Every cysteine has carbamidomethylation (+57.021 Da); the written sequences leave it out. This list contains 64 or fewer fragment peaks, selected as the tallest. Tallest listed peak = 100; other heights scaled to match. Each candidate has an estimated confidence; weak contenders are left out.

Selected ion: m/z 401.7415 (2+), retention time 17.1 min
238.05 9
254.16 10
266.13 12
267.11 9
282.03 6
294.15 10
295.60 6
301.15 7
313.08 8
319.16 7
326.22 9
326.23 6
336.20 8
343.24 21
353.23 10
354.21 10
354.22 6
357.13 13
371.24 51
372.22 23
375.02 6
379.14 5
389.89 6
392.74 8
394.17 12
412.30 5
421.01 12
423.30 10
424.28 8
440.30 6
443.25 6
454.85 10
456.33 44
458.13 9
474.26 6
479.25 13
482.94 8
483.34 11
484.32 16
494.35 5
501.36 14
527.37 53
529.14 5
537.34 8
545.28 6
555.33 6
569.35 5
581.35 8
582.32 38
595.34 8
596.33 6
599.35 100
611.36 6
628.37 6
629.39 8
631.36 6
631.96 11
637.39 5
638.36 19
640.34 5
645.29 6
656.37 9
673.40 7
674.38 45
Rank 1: RLTIDGK
Assignment confidence: 0.80
Interpreted peaks:
238.05 9 n/a
254.16 10 n/a
266.13 12 n/a
267.11 9 n/a
282.03 6 n/a
294.15 10 n/a
295.60 6 n/a
301.15 7 y3-H2O
313.08 8 n/a
319.16 7 y3
326.22 9 n/a
326.23 6 n/a
336.20 8 n/a
343.24 21 a3
353.23 10 b3-H2O
354.21 10 n/a
354.22 6 b3-NH3
357.13 13 n/a
371.24 51 b3
372.22 23 n/a
375.02 6 n/a
379.14 5 n/a
389.89 6 n/a
392.74 8 precursor-H2O²⁺
394.17 12 n/a
412.30 5 n/a
421.01 12 n/a
423.30 10 n/a
424.28 8 n/a
440.30 6 n/a
443.25 6 internal LTID
454.85 10 n/a
456.33 44 a4
458.13 9 n/a
474.26 6 n/a
479.25 13 n/a
482.94 8 n/a
483.34 11 n/a
484.32 16 b4
494.35 5 n/a
501.36 14 n/a
527.37 53 n/a
529.14 5 n/a
537.34 8 n/a
545.28 6 n/a
555.33 6 n/a
569.35 5 n/a
581.35 8 b5-H2O
582.32 38 b5-NH3
595.34 8 n/a
596.33 6 n/a
599.35 100 b5
611.36 6 n/a
628.37 6 y6-H2O
629.39 8 n/a
631.36 6 n/a
631.96 11 n/a
637.39 5 n/a
638.36 19 b6-H2O
640.34 5 n/a
645.29 6 n/a
656.37 9 b6
673.40 7 n/a
674.38 45 n/a

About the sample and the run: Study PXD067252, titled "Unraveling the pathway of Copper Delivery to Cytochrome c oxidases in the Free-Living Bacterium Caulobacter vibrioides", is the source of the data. Origin (species): Caulobacter vibrioides NA1000. Proteolysis: trypsin. Mass spectrometer used: timsTOF Pro.